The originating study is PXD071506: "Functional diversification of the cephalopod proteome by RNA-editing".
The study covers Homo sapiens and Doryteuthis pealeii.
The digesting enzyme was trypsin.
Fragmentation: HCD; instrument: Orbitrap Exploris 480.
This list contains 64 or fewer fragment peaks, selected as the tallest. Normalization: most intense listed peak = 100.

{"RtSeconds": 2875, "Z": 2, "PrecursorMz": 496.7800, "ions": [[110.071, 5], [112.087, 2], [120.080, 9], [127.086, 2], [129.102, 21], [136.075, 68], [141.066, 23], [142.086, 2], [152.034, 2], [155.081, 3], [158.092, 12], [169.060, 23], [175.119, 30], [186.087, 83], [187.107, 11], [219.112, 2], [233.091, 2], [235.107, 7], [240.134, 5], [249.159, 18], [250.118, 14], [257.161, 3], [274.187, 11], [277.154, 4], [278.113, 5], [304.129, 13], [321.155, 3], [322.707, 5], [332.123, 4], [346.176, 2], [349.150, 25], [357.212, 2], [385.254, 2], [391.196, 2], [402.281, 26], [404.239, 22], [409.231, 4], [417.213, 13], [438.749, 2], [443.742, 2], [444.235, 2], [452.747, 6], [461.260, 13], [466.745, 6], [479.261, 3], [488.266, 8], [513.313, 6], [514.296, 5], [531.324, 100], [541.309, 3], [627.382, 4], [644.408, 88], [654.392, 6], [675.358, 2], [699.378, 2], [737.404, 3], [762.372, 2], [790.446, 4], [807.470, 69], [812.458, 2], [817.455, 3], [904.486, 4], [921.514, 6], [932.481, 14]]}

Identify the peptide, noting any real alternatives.
ANYIEKVR
Match probability: 0.98
Could also be: none

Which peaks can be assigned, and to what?
imm(R-NH3) at 112.09, imm(Y) at 136.08, a2 at 158.09, b2-NH3 at 169.06, y1 at 175.12, b2 at 186.09, int YI-CO at 249.16, int NY-CO at 250.12, y2-NH3 at 257.16, y2 at 274.19, int YI at 277.15, int NY at 278.11, a3 at 321.16, y5 2+ at 322.71, b3-NH3 at 332.12, b3 at 349.15, int EKV at 357.21, y3-NH3 at 385.25, int NYI at 391.20, y3 at 402.28, y6 2+ at 404.24, y7-NH3 2+ at 452.75, y7 2+ at 461.26, precursor-NH3 2+ at 488.27, y4-H2O at 513.31, y4-NH3 at 514.30, y4 at 531.32, y5-NH3 at 627.38, y5 at 644.41, y6-NH3 at 790.45, y6 at 807.47, y7-NH3 at 904.49, y7 at 921.51

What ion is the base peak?
m/z 531.324: y4, the last 4 residues (EKVR), charge 1+.

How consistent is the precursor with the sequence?
From the calculated m/z, 496.7798, an error of +0.4 ppm follows.

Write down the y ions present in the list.
y1, y2, y3, y4, y5, y6 and y7.

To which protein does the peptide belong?
Desmin (DES, P17661, Homo sapiens), residues 120 to 127; number of other genes with the same peptide: 6.